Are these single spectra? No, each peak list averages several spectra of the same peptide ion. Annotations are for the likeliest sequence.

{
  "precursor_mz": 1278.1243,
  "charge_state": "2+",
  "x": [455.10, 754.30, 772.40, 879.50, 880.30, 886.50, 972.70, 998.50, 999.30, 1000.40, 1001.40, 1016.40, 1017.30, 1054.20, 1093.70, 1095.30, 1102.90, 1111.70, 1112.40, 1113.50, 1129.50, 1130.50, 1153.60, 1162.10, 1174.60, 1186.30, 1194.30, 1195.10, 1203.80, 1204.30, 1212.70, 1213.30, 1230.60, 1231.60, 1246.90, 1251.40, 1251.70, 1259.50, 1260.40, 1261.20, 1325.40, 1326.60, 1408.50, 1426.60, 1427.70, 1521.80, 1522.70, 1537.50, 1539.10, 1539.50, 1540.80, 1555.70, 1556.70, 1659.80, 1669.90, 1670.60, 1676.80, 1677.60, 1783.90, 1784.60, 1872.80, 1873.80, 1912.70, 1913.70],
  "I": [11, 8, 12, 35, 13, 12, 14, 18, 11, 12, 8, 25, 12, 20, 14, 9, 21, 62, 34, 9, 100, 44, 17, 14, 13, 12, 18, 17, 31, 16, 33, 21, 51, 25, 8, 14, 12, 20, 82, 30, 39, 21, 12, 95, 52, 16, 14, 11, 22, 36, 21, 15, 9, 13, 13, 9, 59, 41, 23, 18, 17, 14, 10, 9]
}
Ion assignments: 1129.50: y10 or b10, 1426.60: y13 or b13, 1111.70: b20 2+, 1676.80: b15, 1230.60: y11, 1325.40: b12, 1539.50: b14, 879.50: y8, 1112.40: b10-NH3, 1212.70: b22 2+, 1016.40: y9, 1231.60: y11 13C, 1783.90: y16, 1326.60: b12 13C, 1054.20: b19 2+, 998.50: y9-H2O or y18-H2O 2+, 1872.80: b17, 1521.80: b14-H2O, 1555.70: y14, 1162.10: b21 2+, 1873.80: b17 13C, 1659.80: b15-NH3, 1669.90: y15, 1017.30: y9 13C, 1408.50: b13-H2O, 772.40: b7, 886.50: b8, 1000.40: b9, 455.10: b4, 1912.70: y17, 1913.70: y17 13C, 1556.70: y14 13C, 1113.50: b10-NH3 13C, 754.30: b7-H2O, 1001.40: b9 13C
Matches:
1. AHFVSTENNEPVTLHPVAYDTTI 0.99
Chemical formula: C114H171N29O38; Calculated monoisotopic mass: 2554.2340 Da; Intensity explained: 59%

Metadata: The analysed material came from Schizosaccharomyces pombe. Fragmentation method: CID. Fragment tolerance: 0.5 m/z.